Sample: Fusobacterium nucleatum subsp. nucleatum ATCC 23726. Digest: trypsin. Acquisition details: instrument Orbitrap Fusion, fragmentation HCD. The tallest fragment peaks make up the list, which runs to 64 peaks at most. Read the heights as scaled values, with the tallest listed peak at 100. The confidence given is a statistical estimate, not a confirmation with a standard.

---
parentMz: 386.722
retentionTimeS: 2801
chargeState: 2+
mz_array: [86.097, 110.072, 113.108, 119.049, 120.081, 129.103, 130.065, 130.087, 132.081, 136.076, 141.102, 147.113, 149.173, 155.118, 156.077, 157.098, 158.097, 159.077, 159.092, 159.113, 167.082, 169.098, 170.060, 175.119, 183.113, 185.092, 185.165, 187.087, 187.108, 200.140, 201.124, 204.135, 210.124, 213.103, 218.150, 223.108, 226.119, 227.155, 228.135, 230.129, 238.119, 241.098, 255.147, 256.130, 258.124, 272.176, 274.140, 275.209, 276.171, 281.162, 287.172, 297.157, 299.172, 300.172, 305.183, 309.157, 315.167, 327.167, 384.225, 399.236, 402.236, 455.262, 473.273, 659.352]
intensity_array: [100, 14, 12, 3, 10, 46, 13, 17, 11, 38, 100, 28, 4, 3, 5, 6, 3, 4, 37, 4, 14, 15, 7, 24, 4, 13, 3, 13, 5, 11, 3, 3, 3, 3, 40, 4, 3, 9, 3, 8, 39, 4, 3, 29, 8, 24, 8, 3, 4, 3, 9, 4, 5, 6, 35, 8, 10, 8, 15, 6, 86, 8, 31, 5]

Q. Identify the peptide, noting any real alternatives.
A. IWAPSAK [0.99]

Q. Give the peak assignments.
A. 86.097 = imm L/I, 129.103 = y(1)-18, 130.087 = y(1)-17, 141.102 = int(AP-28), 147.113 = y(1), 157.098 = int(PS-28), 159.077 = int(SA), 159.092 = imm W, 167.082 = int(PS-18), 169.098 = int(AP), 185.092 = int(PS), 200.140 = y(2)-18, 201.124 = y(2)-17, 218.150 = y(2), 228.135 = y(5)-18^2, 230.129 = int(WA-28), 238.119 = int(APS-18), 256.130 = int(APS), 258.124 = int(WA), 272.176 = a(2), 287.172 = y(3)-18, 300.172 = b(2), 305.183 = y(3), 327.167 = int(APSA), 384.225 = y(4)-18, 402.236 = y(4), 455.262 = y(5)-18, 473.273 = y(5), 659.352 = y(6)

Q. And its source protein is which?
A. 1,4-alpha-glucan branching enzyme GlgB (glgB, Q8RF62), residues 38 to 44.

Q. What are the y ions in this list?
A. y1, y2, y3, y4, y5 and y6.

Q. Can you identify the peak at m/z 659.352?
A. That's y(6) at m/z 659.352, in other words the last 6 residues (WAPSAK), charge 1+.